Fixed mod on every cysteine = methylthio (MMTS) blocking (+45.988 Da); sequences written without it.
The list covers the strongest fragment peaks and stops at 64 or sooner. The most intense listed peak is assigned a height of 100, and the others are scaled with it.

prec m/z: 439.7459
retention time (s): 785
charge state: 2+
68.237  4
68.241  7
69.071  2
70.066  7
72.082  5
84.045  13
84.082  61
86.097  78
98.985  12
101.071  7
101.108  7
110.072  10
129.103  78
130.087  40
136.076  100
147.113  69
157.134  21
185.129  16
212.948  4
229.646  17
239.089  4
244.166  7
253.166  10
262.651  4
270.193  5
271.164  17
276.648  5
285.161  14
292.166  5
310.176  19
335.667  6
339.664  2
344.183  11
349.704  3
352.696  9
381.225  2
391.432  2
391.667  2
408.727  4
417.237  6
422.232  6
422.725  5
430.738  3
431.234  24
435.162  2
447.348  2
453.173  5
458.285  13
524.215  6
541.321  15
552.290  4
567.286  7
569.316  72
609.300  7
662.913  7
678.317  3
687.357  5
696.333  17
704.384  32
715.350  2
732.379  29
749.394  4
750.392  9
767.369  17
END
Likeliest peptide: LRGNQYK
Estimated probability: 0.45
Not ruled out: nothing close
Neutral mass: 877.477 Da
Interpreted peaks:
* 147.113 = y(1)
* 310.176 = y(2)
* 609.300 = y(5)
* 270.193 = b(2)
* 569.316 = b(5)
* 285.161 = b(5)++
* 732.379 = b(6)
* 129.103 = y(1)-H2O
* 130.087 = y(1)-NH3
* 292.166 = y(2)-H2O
* 253.166 = b(2)-NH3
* 552.290 = b(5)-NH3
* 276.648 = b(5)-NH3++
* 715.350 = b(6)-NH3
* 541.321 = a(5)
* 704.384 = a(6)
* 430.738 = prec-H2O++
* 431.234 = prec-NH3++
* 84.045 = immonium Q-NH3
* 84.082 = immonium K-NH3
* 86.097 = immonium L/I
* 101.071 = immonium Q
* 101.108 = immonium K
* 136.076 = immonium Y

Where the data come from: Sample: Homo sapiens. Conditions of this sample: strain: HEK293T; material: cells (anti-FLAG immunoprecipitate); treatment: empty vector control; time: 48 h after transfection; extract: glycine eluate, trypsin digest. Protease for the digest: trypsin. Acquired on Q Exactive with HCD.